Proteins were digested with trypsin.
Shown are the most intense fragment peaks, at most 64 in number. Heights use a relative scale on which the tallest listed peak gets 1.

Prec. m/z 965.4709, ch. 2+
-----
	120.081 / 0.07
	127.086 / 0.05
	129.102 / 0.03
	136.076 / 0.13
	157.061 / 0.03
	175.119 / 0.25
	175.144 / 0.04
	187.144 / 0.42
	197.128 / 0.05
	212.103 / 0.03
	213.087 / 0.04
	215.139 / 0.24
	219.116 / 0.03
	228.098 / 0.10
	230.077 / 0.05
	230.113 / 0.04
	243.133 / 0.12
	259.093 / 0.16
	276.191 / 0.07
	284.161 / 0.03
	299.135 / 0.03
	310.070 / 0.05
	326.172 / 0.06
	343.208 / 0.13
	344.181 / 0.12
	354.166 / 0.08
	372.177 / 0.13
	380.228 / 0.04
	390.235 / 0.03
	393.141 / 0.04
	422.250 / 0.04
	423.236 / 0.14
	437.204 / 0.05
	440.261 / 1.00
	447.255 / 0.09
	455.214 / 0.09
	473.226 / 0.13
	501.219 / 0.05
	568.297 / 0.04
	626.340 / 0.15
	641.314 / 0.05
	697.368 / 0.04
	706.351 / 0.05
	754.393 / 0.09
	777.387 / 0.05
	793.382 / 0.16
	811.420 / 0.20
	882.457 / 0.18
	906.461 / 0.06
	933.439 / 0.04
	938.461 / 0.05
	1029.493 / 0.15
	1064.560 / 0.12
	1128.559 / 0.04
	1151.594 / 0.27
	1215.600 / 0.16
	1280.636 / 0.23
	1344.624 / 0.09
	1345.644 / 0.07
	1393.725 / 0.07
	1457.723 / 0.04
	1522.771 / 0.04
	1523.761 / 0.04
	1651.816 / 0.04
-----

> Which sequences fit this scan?
TIEELESVM[+15.9949]AGGAWPPAR
Probability: 99%
Competing matches: none in contention

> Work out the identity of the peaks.
| m/z | ion |
|---|---|
| 175.119 | y1 +R |
| 343.208 | y3 +PA |
| 440.261 | y4 +P |
| 626.340 | y5 +W |
| 754.393 | y7 +GA |
| 811.420 | y8 +G |
| 882.457 | y9 +A |
| 1029.493 | y10 +M[+15.9949] |
| 1128.559 | y11 +V |
| 1215.600 | y12 +S |
| 1344.624 | y13 +E |
| 1457.723 | y14 +L |
| 215.139 | b2 +TI |
| 344.181 | b3 +E |
| 473.226 | b4 +E |
| 422.250 | y4-H2O |
| 423.236 | y4-NH3 |
| 1064.560 | y11-CH4SO |
| 1151.594 | y12-CH4SO |
| 1280.636 | y13-CH4SO |
| 1393.725 | y14-CH4SO |
| 1522.771 | y15-CH4SO |
| 1651.816 | y16-CH4SO |
| 197.128 | b2-H2O |
| 326.172 | b3-H2O |
| 455.214 | b4-H2O |
| 568.297 | b5-H2O |
| 187.144 | a2 |
| 243.133 | internal IE |
| 259.093 | internal EE |
| 354.166 | internal IEE-H2O |
| 372.177 | internal IEE |
| 501.219 | internal EELE |
| 1523.761 | y15-CH4SO iso1 |